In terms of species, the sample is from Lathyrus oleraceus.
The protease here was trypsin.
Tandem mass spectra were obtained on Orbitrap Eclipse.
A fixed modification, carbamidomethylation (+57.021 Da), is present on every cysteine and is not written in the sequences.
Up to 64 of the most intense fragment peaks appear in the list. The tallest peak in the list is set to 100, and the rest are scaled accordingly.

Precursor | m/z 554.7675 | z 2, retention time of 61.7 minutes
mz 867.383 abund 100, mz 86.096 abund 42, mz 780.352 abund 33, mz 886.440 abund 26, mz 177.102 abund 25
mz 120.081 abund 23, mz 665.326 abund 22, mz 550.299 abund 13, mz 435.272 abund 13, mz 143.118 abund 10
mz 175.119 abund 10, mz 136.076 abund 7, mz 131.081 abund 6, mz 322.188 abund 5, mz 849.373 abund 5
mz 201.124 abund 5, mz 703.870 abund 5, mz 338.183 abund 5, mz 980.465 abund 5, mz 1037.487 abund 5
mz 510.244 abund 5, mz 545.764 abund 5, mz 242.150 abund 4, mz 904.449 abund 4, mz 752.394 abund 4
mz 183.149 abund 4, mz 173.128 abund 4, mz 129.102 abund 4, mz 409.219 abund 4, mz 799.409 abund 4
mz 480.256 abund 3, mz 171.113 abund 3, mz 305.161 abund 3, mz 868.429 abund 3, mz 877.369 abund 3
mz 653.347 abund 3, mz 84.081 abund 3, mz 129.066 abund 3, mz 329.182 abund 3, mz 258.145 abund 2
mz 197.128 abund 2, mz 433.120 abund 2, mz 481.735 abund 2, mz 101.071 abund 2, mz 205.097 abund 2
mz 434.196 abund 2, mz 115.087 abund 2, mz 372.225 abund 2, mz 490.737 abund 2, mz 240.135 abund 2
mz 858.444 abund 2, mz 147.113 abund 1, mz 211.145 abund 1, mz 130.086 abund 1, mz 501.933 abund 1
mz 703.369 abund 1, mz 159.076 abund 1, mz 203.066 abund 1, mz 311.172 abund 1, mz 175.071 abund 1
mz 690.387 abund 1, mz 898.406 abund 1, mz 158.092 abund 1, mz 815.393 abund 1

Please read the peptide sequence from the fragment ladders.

The precursor m/z of 554.7675 at charge 2+ translates to a neutral mass of 1107.520 Da.

Start at 19.018 (water plus a proton) and follow the y series from the C-terminus:
y1 175.119: +156.101 = R
y2 322.188: +147.069 = F
y3 435.272: +113.084 = L/I
y4 550.299: +115.027 = D
y5 665.326: +115.027 = D
y6 780.352: +115.026 = D
y7 867.383: +87.031 = S
y8 980.465: +113.082 = L/I
y9 1037.487: +57.022 = G
Difference between MH+ and the last y ion: 71.04 = A

b ladder as read from the N-terminus, with a proton (1.007) as the base:
b(n) 129.066: +128.059 = possibly Q, or A + G (order not shown)
b(n) 242.150: +113.084 = L/I
b(n) 329.182: +87.032 = S

The matching peptide is AGLSDDDIFR; 1107.520 Da is its calculated mass. The mass differences alone cannot distinguish L from I.

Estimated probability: 0.99
Matched peaks: 867.383: y7, 86.096: imm. L/I, 780.352: y6, 120.081: imm. F, 665.326: y5, 550.299: y4, 435.272: y3, 143.118: GL-CO internal, 175.119: y1, 322.188: y2, 849.373: y7-H2O, 201.124: LS internal, 980.465: y8, 1037.487: y9, 510.244: y9-H2O++, 545.764: prec-H2O++, 242.150: b3, 173.128: LS-CO internal, 171.113: GL internal, 305.161: y2-NH3, 129.066: b2, 329.182: b4, 258.145: GLS internal, 433.120: SDDD internal, 481.735: y8-H2O++, 101.071: a2, 434.196: y7++, 490.737: y8++, 240.135: GLS-H2O internal, 203.066: SD internal, 311.172: b4-H2O, 175.071: SD-CO internal, 158.092: y1-NH3